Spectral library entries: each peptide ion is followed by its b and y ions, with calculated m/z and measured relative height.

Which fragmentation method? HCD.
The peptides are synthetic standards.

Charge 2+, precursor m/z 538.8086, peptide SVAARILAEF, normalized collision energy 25
{166.086, 100} "y1",
{187.108, 5} "b2",
{258.145, 4} "b3",
{295.129, 14} "y2",
{366.166, 16} "y3",
{391.748, 7} "b8²⁺",
{456.269, 24} "b9²⁺",
{598.367, 10} "b6",
{711.451, 55} "b7",
{782.488, 42} "b8",
{819.472, 15} "y7",
{890.509, 13} "y8",
{911.531, 65} "b9"

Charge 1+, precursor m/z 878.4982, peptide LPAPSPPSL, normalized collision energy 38
{211.144, 8} "b2",
{219.134, 4} "y2",
{282.181, 5} "b3",
{316.187, 27} "y3",
{379.234, 2} "b4",
{413.239, 100} "y4",
{466.266, 2} "b5",
{500.271, 3} "y5",
{597.324, 4} "y6",
{668.361, 1} "y7",
{765.414, 1} "y8"

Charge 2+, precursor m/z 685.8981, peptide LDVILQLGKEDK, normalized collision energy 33
{147.113, 10} "y1",
{229.118, 40} "b2",
{262.140, 17} "y2",
{328.187, 100} "b3",
{391.182, 7} "y3",
{409.224, 1} "y7²⁺",
{441.271, 33} "b4",
{465.766, 9} "y8²⁺",
{519.277, 8} "y4",
{522.308, 13} "y9²⁺",
{554.355, 8} "b5",
{571.843, 22} "y10²⁺",
{576.299, 38} "y5",
{629.356, 14} "y11²⁺",
{682.413, 6} "b6",
{689.383, 38} "y6",
{795.497, 3} "b7",
{817.441, 30} "y7",
{930.525, 76} "y8",
{1043.609, 30} "y9",
{1109.656, 4} "b10",
{1142.678, 8} "y10",
{1224.683, 4} "b11",
{1257.705, 5} "y11"

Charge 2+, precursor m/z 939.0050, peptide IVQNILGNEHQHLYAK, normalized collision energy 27
{147.113, 7} "y1",
{213.160, 18} "b2",
{218.150, 17} "y2",
{341.218, 43} "b3",
{381.213, 50} "y3",
{455.261, 72} "b4",
{494.297, 27} "y4",
{568.345, 68} "b5",
{631.356, 30} "y5",
{681.429, 18} "b6",
{692.360, 11} "b12²⁺",
{711.878, 8} "y12²⁺",
{748.902, 19} "b13²⁺",
{759.415, 17} "y6",
{768.900, 31} "y13²⁺",
{830.434, 44} "b14²⁺",
{832.929, 55} "y14²⁺",
{852.494, 5} "b8",
{865.952, 40} "b15²⁺",
{882.463, 19} "y15²⁺",
{896.474, 25} "y7",
{981.536, 7} "b9",
{1025.516, 14} "y8",
{1118.595, 8} "b10",
{1139.559, 19} "y9",
{1196.581, 100} "y10",
{1246.654, 16} "b11",
{1309.665, 95} "y11",
{1383.713, 15} "b12",
{1422.749, 16} "y12",
{1496.797, 22} "b13",
{1536.792, 23} "y13"

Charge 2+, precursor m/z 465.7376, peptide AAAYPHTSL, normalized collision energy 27
{132.102, 2} "y1",
{143.081, 64} "b2",
{214.119, 29} "b3",
{219.134, 2} "y2",
{306.150, 2} "b6²⁺",
{320.182, 1} "y3",
{359.182, 6} "y6²⁺",
{377.182, 2} "b4",
{394.701, 4} "y7²⁺",
{430.219, 4} "y8²⁺",
{457.241, 18} "y4",
{554.293, 100} "y5",
{717.357, 27} "y6",
{788.394, 50} "y7",
{859.431, 9} "y8"

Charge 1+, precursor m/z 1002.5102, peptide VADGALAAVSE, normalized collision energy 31
{148.060, 2} "y1",
{171.113, 7} "b2",
{235.092, 16} "y2",
{286.140, 10} "b3",
{334.161, 5} "y3",
{343.161, 16} "b4",
{405.198, 3} "y4",
{414.198, 41} "b5",
{476.235, 4} "y5",
{527.282, 43} "b6",
{589.319, 4} "y6",
{598.320, 100} "b7",
{669.357, 77} "b8",
{768.425, 11} "b9"

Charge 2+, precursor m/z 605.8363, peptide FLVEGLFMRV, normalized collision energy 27
{261.160, 89} "b2",
{274.187, 4} "y2",
{360.228, 15} "b3",
{405.228, 8} "y3",
{426.226, 2} "y7²⁺",
{475.760, 8} "y8²⁺",
{489.271, 6} "b4",
{532.302, 3} "y9²⁺",
{546.292, 3} "b5",
{547.297, 4} "b9²⁺",
{552.296, 20} "y4",
{659.376, 2} "b6",
{665.380, 8} "y5",
{722.402, 59} "y6",
{851.444, 83} "y7",
{950.513, 100} "y8",
{1063.597, 6} "y9"

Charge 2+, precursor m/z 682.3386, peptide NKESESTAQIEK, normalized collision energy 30
{147.113, 15} "y1",
{243.145, 37} "b2",
{276.155, 20} "y2",
{372.188, 44} "b3",
{389.239, 14} "y3",
{459.220, 7} "b4",
{488.223, 3} "b9²⁺",
{517.298, 7} "y4",
{588.262, 6} "b5",
{625.317, 34} "y11²⁺",
{675.294, 2} "b6",
{689.383, 7} "y6",
{776.415, 28} "y7",
{847.379, 5} "b8",
{905.457, 19} "y8",
{975.438, 15} "b9",
{992.490, 91} "y9",
{1088.522, 8} "b10",
{1121.532, 100} "y10",
{1217.564, 7} "b11"

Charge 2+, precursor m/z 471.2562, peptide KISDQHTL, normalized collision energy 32
{132.102, 9} "y1",
{233.150, 44} "y2",
{242.186, 16} "b2",
{355.185, 31} "b6²⁺",
{370.208, 40} "y3",
{405.709, 36} "b7²⁺",
{444.245, 24} "b4",
{498.267, 16} "y4",
{572.304, 22} "b5",
{613.294, 9} "y5",
{700.326, 100} "y6",
{709.363, 33} "b6",
{813.410, 44} "y7"

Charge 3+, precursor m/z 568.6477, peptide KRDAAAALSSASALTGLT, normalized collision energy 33
{120.066, 90} "y1",
{233.150, 17} "y2",
{271.656, 3} "b5²⁺",
{307.174, 12} "b6²⁺",
{342.693, 23} "b7²⁺",
{391.219, 5} "y4",
{399.235, 24} "b8²⁺",
{400.230, 4} "b3",
{442.751, 9} "b9²⁺",
{471.267, 5} "b4",
{486.267, 14} "b10²⁺",
{521.786, 20} "b11²⁺",
{542.305, 11} "b5",
{565.302, 47} "b12²⁺",
{600.820, 100} "b13²⁺",
{613.342, 28} "b6",
{657.362, 34} "b14²⁺",
{684.379, 63} "b7",
{707.886, 12} "b15²⁺",
{736.397, 49} "b16²⁺",
{788.420, 5} "y17²⁺",
{792.939, 8} "b17²⁺",
{797.463, 29} "b8",
{884.495, 12} "b9",
{971.527, 5} "b10",
{1042.564, 6} "b11",
{1200.633, 9} "b13"

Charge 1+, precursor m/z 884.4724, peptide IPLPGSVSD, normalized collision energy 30
{211.144, 13} "b2",
{324.228, 5} "b3",
{421.281, 2} "b4",
{464.199, 1} "y5",
{478.302, 2} "b5",
{561.251, 100} "y6",
{565.334, 4} "b6",
{664.403, 5} "b7",
{674.336, 8} "y7",
{751.435, 3} "b8",
{771.388, 10} "y8"

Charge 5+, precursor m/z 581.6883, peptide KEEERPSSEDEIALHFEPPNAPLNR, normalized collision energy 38
{175.119, 34} "y1",
{250.153, 38} "y4²⁺",
{258.145, 3} "b2",
{289.162, 15} "y2",
{402.246, 49} "y3",
{499.299, 100} "y4",
{536.749, 2} "b9²⁺",
{570.336, 17} "y5",
{584.280, 15} "b15³⁺",
{594.262, 11} "b10²⁺",
{633.302, 9} "b16³⁺",
{658.784, 20} "b11²⁺",
{672.331, 2} "b5",
{676.317, 24} "b17³⁺",
{684.379, 11} "y6",
{708.668, 14} "b18³⁺",
{715.326, 10} "b12²⁺",
{750.844, 29} "b13²⁺",
{781.432, 2} "y7",
{807.386, 20} "b14²⁺",
{875.916, 9} "b15²⁺",
{1013.971, 7} "b17²⁺"